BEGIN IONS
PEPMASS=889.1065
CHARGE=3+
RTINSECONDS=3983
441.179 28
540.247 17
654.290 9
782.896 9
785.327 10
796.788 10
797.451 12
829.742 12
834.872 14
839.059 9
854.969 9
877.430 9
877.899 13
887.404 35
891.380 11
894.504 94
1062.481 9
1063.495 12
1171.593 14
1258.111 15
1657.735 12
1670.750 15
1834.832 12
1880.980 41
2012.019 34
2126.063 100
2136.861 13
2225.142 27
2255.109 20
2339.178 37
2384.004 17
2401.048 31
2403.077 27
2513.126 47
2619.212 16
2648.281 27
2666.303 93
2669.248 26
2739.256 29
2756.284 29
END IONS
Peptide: YYNVNMGDERPFIATPPVSAAPQK - 90%
PTMs: none | Elemental formula: C120H181N31O36S | Monoisotopic mass: 2664.3006 Da | Matched intensity: 44% | Cleavages seen: 9 of 23 | Residues whose order the peaks leave open: G7-D8, E9-A14, P17-K24
Matched peaks: 797.451 = y8, 894.504 = y9 +P, 854.969 = y16^2+, 1880.980 = y18 +GD, 2012.019 = y19 +M, 2126.063 = y20 +N, 2225.142 = y21 +V, 2339.178 = y22 +N, 441.179 = b3 +YYN, 540.247 = b4 +V, 654.290 = b5 +N, 785.327 = b6 +M, 1670.750 = b14, 877.899 = b15-NH3^2+

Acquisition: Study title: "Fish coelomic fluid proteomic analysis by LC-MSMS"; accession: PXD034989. Digestion was done with trypsin. The mass spectrometer was timsTOF Pro.